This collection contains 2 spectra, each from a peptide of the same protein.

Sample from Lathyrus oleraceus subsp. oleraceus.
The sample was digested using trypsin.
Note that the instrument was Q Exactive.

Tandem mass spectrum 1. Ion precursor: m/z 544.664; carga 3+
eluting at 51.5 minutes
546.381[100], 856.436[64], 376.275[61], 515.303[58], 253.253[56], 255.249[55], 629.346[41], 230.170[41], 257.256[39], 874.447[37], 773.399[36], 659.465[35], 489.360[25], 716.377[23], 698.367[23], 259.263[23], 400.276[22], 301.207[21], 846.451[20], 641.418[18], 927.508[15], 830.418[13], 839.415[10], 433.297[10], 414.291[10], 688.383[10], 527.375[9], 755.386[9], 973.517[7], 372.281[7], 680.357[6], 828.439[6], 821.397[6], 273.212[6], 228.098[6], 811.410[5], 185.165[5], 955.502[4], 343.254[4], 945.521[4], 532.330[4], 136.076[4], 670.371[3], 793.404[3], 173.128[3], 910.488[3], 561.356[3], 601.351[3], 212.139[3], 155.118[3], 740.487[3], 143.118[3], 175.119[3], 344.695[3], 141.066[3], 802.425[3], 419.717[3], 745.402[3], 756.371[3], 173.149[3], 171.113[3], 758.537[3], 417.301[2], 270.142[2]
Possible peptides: {"[TMT6plex]-AVDNSGTVIGIK[TMT6plex]": 0.99}
Ion assignments:
IG-CO internal: 143.118
IG internal: 171.113
whole tag: 230.170
a1: 273.212
b1: 301.207
a2: 372.281
y1: 376.275
b2: 400.276
y2: 489.360
b3: 515.303
y3: 546.381
a4: 601.351
b4: 629.346
y4: 659.465
a5: 688.383
b5-H2O: 698.367
b5: 716.377
a6: 745.402
b6-H2O: 755.386
b6-NH3: 756.371
y5: 758.537
b6: 773.399
a7: 846.451
b7-H2O: 856.436
b7: 874.447
a8: 945.521
b8-H2O: 955.502
b8: 973.517

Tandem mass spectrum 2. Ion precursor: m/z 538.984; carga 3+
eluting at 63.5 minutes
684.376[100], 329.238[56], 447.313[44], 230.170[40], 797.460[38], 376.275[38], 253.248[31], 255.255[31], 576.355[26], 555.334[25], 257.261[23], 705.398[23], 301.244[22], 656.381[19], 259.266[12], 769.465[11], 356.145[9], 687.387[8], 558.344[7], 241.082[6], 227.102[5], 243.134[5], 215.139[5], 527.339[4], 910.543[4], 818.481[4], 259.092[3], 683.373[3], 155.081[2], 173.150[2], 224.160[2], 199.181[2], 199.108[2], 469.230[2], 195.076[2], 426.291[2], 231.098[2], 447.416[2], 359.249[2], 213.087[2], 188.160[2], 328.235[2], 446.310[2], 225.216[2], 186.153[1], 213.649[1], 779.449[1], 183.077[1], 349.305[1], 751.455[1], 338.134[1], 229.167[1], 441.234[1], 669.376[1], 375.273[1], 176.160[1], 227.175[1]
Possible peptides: {"[TMT6plex]-VPEELLEEAK[TMT6plex]": 0.99}
Ion assignments:
PE-CO internal: 199.108
LL-CO internal: 199.181
EL-CO internal: 215.139
y2^2: 224.160
PE internal: 227.102
LL internal: 227.175
whole tag: 230.170
EE-CO internal: 231.098
EE-H2O internal: 241.082
EL internal: 243.134
EE internal: 259.092
a1: 301.244
b1: 329.238
PEE-H2O internal: 338.134
PEE internal: 356.145
y1-NH3: 359.249
y1: 376.275
b2: 426.291
y2: 447.313
PEEL internal: 469.230
a3: 527.339
b3: 555.334
y3-H2O: 558.344
y3: 576.355
a4: 656.381
b4: 684.376
y4-H2O: 687.387
y4: 705.398
a5: 769.465
b5-H2O: 779.449
b5: 797.460
y5: 818.481
b6: 910.543

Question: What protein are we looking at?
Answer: Proteasome subunit alpha type (KIW84_012258, A0A9D5BHA0, Pisum sativum).

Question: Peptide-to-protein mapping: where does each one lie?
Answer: AVDNSGTVIGIK (53-64), VPEELLEEAK (250-259).

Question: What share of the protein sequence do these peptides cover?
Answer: Coverage 8% (22/272 residues).